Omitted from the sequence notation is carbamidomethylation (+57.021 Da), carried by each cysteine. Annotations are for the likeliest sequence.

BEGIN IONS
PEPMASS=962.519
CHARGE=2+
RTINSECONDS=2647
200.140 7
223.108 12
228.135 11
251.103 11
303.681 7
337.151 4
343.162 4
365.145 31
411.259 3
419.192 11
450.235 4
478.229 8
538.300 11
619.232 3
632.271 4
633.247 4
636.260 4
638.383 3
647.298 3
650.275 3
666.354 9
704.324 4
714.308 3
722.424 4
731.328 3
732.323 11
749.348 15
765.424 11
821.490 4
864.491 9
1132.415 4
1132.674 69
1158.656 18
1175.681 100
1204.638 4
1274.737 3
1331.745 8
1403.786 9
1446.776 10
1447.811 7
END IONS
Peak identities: [(538.300, "y4"), (666.354, "y5 +Q"), (765.424, "y6 +V"), (864.491, "y7 +V"), (1175.681, "y10 +PTI"), (1274.737, "y11 +V"), (1331.745, "y12 +G"), (1446.776, "y13 +D"), (251.103, "b2 +SY"), (365.145, "b3 +N"), (478.229, "b4 +I"), (650.275, "b6 +DG"), (749.348, "b7 +V"), (1158.656, "y10-NH3"), (632.271, "b6-H2O"), (633.247, "b6-NH3"), (731.328, "b7-H2O"), (732.323, "b7-NH3"), (223.108, "a2"), (337.151, "a3"), (450.235, "a4"), (200.140, "int(NI-CO)"), (228.135, "int(NI)"), (343.162, "int(NID)"), (411.259, "int(VPTI)"), (638.383, "int(PTIVVQ)")]
Possible identities:
1) SYNIDGVPTIVVQGK[+43.0058]YK [fair]
2) SYNIDGVPTIVVQGKYK[+43.0058] [speculative]
Precursor neutral mass: 1923.023 Da

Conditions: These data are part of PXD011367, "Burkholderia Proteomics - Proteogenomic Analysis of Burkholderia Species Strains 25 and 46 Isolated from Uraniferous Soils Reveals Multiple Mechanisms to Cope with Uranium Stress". Sample origin: Burkholderia sp. H5.7(2011). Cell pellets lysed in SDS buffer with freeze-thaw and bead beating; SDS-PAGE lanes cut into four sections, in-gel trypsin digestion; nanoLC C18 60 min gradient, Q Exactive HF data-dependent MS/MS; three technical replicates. The sample: strain: SRS-46; genome: SAMN08567954; material: cells; treatment: untreated (no uranium); dose: 0 µM uranium; time: 1 day; medium: 4 M medium with 0.04% yeast extract. Proteolytic enzyme: trypsin.